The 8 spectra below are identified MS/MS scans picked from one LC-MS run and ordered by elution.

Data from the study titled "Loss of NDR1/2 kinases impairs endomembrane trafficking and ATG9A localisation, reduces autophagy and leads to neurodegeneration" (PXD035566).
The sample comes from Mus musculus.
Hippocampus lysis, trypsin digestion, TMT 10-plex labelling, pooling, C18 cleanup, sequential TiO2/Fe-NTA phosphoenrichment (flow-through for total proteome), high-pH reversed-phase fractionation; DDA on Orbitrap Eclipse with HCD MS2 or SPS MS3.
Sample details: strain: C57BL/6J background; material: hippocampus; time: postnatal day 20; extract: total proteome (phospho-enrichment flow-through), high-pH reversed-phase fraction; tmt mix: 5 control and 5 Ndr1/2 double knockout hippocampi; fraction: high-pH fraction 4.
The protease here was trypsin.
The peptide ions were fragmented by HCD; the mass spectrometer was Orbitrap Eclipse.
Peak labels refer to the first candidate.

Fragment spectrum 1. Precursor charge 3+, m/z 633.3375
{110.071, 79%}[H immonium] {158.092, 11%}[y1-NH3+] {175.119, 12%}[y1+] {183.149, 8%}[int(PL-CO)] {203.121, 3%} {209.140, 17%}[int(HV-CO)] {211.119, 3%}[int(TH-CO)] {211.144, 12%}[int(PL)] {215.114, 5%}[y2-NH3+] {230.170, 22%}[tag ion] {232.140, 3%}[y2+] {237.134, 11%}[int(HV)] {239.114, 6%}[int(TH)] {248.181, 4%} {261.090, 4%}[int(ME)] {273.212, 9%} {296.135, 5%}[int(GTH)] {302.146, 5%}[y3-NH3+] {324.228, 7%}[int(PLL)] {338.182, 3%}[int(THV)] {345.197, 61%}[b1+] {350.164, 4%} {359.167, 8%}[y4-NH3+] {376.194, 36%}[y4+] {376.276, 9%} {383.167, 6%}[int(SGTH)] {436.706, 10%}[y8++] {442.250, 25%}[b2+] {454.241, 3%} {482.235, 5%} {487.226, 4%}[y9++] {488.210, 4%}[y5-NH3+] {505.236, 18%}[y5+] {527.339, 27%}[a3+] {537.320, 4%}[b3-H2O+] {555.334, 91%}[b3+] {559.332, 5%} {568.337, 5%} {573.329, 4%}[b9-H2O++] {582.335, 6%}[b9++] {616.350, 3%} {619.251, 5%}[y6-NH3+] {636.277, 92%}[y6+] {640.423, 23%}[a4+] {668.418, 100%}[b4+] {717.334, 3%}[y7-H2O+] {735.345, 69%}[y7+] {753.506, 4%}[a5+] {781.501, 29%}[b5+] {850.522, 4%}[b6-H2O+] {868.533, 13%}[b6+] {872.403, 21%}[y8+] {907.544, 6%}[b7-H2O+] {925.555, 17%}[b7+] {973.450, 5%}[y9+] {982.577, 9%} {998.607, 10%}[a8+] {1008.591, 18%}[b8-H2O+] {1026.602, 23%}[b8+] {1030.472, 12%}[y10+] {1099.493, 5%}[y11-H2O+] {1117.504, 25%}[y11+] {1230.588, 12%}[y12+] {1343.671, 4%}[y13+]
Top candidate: [TMT6plex]-DPLLLSGTHVMEGSGR
Chance of being right: 0.99
Monoisotopic mass: 1896.9930 Da
Intensity explained: 95%
Species: Mus musculus
Residues whose order the peaks leave open: G13-S14

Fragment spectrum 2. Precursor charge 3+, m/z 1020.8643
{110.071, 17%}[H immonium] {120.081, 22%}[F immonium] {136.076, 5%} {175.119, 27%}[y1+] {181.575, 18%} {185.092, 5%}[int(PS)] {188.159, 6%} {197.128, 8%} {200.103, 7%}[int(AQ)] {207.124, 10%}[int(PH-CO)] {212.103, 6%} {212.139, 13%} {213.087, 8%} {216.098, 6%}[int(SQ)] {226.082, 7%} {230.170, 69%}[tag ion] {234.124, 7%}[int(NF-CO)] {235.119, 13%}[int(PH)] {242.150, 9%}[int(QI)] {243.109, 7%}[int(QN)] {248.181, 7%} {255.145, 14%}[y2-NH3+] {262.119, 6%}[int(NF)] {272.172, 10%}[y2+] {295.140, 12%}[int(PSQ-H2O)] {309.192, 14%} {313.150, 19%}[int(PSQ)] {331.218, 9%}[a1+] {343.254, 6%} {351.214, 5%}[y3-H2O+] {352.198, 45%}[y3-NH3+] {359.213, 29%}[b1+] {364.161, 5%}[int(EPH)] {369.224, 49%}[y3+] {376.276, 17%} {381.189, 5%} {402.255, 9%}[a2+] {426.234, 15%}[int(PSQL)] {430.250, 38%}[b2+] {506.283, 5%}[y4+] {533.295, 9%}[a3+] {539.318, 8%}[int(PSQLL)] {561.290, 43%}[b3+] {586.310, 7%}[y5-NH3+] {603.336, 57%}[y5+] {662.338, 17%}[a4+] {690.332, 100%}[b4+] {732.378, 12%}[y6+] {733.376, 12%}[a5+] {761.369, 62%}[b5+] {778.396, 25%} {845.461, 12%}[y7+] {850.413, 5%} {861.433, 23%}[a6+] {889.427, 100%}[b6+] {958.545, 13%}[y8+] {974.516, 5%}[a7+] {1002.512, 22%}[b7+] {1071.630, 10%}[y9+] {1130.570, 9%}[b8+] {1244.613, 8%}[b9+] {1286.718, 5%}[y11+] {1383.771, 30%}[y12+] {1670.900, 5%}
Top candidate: [TMT6plex]-EAMEAQIQNFGQTPSQLLIEPHPPR
Chance of being right: 0.99
Monoisotopic mass: 3059.5701 Da
Intensity explained: 87%
Species: Mus musculus
Residues whose order the peaks leave open: F10-T13, S15-Q16

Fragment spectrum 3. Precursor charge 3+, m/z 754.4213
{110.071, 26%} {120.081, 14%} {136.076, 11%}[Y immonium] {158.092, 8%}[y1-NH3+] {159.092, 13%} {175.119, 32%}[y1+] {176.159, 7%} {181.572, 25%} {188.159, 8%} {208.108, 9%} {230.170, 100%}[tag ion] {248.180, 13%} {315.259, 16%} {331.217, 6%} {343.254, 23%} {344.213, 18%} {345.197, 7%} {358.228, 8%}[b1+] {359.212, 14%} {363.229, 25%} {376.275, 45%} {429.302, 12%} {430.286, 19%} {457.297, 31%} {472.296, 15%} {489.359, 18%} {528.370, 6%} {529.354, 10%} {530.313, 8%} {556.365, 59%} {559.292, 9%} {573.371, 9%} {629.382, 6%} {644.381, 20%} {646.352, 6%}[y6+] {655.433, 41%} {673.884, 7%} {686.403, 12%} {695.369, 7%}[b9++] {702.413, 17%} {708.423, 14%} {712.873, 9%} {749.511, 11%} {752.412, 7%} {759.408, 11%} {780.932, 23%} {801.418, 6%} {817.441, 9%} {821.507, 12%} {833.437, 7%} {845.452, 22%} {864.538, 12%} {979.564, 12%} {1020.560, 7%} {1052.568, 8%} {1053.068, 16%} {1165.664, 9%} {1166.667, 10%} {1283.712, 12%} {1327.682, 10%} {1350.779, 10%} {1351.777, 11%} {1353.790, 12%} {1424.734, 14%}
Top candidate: [TMT6plex]-QILEREYNNLLALGTER
Chance of being right: 0.90
Monoisotopic mass: 2260.2378 Da
Intensity explained: 17%
Species: Mus musculus
Residues whose order the peaks leave open: I2-N9, A12-E16
Another precursor seems to contribute: [TMT6plex]-ELPRIPPENAVDEILTAR (3+), giving b2+ 472.296, y5+ 573.371, y6+ 702.413, y7+ 817.441, y12+ 1327.682, y13+ 1424.734

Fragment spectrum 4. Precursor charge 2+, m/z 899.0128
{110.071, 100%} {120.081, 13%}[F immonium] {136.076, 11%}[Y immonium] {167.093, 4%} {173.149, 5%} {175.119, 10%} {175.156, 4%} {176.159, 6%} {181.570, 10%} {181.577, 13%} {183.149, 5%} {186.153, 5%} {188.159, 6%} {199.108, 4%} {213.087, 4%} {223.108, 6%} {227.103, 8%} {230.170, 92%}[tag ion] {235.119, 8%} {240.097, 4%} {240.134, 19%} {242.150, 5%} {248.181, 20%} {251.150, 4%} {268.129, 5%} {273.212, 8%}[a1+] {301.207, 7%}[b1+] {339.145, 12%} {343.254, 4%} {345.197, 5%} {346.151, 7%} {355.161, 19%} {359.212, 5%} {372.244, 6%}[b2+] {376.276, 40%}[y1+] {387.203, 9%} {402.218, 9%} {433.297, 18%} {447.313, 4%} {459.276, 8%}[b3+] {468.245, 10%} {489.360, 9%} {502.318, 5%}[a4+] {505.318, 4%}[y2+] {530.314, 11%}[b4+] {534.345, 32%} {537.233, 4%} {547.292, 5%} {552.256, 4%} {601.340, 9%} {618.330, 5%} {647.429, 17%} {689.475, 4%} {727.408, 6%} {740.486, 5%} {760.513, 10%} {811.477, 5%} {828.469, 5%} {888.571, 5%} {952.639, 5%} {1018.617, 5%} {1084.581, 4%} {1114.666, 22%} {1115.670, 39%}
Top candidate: [TMT6plex]-AASAPYFEILEK[TMT6plex]
Chance of being right: 0.90
Monoisotopic mass: 1796.0126 Da
Intensity explained: 27%
Species: Mus musculus
Residues whose order the peaks leave open: P5-L10

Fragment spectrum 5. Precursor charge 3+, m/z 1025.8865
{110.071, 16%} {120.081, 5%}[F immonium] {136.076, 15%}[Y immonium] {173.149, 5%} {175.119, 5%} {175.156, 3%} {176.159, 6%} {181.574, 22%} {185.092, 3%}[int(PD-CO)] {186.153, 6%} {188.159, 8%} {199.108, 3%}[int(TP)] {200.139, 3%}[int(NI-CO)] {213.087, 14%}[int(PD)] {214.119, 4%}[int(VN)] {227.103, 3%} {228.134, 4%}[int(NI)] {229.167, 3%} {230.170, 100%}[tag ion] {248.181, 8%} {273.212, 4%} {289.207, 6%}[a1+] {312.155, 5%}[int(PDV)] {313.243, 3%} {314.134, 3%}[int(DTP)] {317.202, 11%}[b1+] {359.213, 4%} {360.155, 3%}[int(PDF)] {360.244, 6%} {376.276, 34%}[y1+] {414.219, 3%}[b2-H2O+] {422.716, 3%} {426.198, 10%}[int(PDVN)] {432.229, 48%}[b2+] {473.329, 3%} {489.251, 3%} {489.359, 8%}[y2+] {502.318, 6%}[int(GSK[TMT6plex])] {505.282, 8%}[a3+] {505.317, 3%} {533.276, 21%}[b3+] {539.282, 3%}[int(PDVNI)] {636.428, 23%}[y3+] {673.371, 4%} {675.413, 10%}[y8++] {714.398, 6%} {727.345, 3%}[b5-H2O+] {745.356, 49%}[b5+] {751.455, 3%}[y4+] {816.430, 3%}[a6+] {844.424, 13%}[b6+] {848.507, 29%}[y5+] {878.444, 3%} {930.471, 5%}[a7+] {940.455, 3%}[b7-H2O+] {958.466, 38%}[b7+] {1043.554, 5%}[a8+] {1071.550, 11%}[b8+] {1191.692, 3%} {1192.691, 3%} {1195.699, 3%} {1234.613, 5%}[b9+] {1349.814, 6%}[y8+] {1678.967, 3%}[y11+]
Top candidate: [TMT6plex]-SDTPDVNIYYTLDGSK[TMT6plex]PDFLK[TMT6plex]
Chance of being right: 0.99
Monoisotopic mass: 3074.6421 Da
Intensity explained: 80%
Species: Mus musculus
Residues whose order the peaks leave open: P4-D5, T11-D13, G14-K16

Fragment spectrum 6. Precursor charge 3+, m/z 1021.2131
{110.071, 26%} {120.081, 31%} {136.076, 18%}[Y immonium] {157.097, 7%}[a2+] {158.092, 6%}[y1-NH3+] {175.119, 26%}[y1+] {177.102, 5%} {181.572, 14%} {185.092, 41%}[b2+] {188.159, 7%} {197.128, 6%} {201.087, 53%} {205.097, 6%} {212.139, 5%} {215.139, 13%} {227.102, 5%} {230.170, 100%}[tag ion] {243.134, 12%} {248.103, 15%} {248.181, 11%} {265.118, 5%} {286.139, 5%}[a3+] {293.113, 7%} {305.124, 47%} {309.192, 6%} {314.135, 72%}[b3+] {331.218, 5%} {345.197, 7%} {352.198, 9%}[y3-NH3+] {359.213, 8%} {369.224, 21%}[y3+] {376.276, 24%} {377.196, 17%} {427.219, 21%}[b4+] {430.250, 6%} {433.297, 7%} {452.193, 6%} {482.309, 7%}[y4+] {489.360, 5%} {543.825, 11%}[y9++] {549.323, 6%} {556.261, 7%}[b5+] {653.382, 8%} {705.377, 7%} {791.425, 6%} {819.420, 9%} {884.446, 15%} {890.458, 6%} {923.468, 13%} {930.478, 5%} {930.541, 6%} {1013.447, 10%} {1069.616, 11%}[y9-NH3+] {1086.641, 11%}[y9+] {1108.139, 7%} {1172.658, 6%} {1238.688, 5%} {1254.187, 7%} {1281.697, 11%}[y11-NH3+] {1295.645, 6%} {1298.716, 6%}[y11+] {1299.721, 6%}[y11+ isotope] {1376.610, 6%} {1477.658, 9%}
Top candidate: [Acetyl]-AAELEYESVLC[Carbamidomethyl]VK[TMT6plex]PDVSVYRIPPR
Chance of being right: 0.90
Monoisotopic mass: 3060.6157 Da
Intensity explained: 44%
Species: Mus musculus
Residues whose order the peaks leave open: A1-A2, Y6-K13, P14-D15, V16-R20

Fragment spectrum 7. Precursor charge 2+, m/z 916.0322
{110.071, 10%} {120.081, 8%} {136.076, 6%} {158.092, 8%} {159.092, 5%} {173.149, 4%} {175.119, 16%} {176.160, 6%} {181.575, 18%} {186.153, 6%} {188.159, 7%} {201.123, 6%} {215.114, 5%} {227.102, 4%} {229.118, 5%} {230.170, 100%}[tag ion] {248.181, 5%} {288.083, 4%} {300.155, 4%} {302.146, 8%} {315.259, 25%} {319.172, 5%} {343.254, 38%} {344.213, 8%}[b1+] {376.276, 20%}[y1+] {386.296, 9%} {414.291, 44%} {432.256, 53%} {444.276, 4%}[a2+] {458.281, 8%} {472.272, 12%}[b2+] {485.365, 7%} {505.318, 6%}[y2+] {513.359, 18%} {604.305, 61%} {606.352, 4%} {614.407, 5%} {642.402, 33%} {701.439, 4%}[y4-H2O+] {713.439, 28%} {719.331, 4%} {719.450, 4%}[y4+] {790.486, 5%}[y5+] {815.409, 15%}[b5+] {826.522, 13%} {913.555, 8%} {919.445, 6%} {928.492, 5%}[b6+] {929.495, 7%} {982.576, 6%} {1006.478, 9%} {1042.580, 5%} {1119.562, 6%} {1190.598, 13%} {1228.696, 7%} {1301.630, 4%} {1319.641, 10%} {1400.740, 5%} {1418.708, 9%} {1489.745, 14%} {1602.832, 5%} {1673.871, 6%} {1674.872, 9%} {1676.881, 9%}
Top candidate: [TMT6plex]-NQVEDLLATLEK[TMT6plex]
Chance of being right: 0.90
Monoisotopic mass: 1830.0504 Da
Intensity explained: 23%
Species: Mus musculus
Residues whose order the peaks leave open: V3-D5, T9-L10
Another precursor seems to contribute: [TMT6plex]-LAVEALSSLDGDLSGR (2+), giving y1+ 175.119, y3+ 319.172, b2+ 414.291, y4+ 432.256, b3+ 513.359, y6+ 604.305, b4+ 642.402, b5+ 713.439, y7+ 719.331, b6+ 826.522, b7+ 913.555, y9+ 919.445, y10+ 1006.478, y11+ 1119.562, y12+ 1190.598, b10+ 1228.696, y13+ 1319.641, b12+ 1400.740, y14+ 1418.708, y15+ 1489.745

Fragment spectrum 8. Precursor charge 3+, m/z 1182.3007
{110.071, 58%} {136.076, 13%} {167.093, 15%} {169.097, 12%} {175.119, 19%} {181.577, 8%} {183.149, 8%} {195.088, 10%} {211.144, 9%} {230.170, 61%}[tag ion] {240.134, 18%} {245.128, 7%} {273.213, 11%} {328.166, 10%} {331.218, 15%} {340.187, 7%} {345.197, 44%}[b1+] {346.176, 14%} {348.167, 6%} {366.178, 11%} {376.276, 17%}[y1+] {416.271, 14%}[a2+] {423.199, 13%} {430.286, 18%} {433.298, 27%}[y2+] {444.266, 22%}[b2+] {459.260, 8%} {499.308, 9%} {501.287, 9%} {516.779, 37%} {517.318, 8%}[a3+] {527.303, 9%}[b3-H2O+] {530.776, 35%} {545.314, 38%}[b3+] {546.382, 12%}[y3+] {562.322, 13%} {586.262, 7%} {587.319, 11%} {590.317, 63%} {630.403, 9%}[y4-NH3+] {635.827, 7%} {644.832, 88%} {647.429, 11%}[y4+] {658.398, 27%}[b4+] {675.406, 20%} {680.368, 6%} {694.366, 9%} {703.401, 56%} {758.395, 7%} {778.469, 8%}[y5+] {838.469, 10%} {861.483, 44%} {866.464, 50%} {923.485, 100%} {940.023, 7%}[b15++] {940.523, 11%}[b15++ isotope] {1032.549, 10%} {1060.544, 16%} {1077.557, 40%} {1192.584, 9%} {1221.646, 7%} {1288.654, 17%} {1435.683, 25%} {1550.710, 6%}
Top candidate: [TMT6plex]-DVTLPLEAERPLVTDMTPSLETEMTLGK[TMT6plex]
Chance of being right: 0.90
Monoisotopic mass: 3543.8822 Da
Intensity explained: 25%
Species: Mus musculus
Residues whose order the peaks leave open: P5-D15, M16-E23
Another precursor seems to contribute: [TMT6plex]-TVC[Carbamidomethyl]IYGHLDVQPAALEDGWDSEPFTLVER (3+), giving y1+ 175.119, b2+ 430.286, b3+ 590.317, b4+ 703.401, y7+ 861.483, b5+ 866.464, b6+ 923.485, b7+ 1060.544, y9+ 1077.557, y10+ 1192.584, b9+ 1288.654, y12+ 1435.683, y13+ 1550.710